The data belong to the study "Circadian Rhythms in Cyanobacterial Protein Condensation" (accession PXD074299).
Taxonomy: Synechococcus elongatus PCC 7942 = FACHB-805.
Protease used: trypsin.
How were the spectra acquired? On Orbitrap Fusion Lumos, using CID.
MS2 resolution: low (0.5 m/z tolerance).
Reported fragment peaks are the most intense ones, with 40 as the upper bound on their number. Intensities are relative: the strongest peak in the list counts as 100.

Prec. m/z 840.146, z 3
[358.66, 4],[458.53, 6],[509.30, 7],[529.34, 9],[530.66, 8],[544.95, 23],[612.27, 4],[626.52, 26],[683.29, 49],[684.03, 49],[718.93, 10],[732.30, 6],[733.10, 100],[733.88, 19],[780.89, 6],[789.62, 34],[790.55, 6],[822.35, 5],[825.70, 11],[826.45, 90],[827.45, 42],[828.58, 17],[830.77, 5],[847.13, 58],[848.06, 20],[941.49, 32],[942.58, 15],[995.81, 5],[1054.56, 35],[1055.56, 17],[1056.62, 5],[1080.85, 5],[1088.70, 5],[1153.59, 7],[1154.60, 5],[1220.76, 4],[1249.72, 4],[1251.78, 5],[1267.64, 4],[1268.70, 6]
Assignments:
529.34 → y5
826.45 → y8 +PAE
941.49 → y9 +D
1054.56 → y10 +L
1153.59 → y11 +V
1267.64 → y12 +N
358.66 → b2++ +(+229.16)-K(+229.16)E
509.30 → b5++ +IST
1088.70 → b6 +A
544.95 → b6++
1251.78 → b7 +Y
626.52 → b7++
683.29 → b8++ +N
733.10 → b9++ +V
789.62 → b10++ +L
847.13 → b11++ +D
995.81 → b14++ +PAE
1080.85 → b16++ +GI
1249.72 → y12-H2O
827.45 → y8 isotope
942.58 → y9 isotope
1055.56 → y10 isotope
1154.60 → y11 isotope
Candidate sequences: {"(+229.16)-K(+229.16)EISTAYNVLDPAEGIALR": "secure"}
Modifications: a TMT 6/10/11-plex tag on the N-terminus and a TMT 6/10/11-plex tag on K1
Monoisotopic mass: 2517.4208 Da
Intensity explained: 76%
Bond coverage: 10 of 18
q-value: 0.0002
Measured neutral mass: 2517.416 Da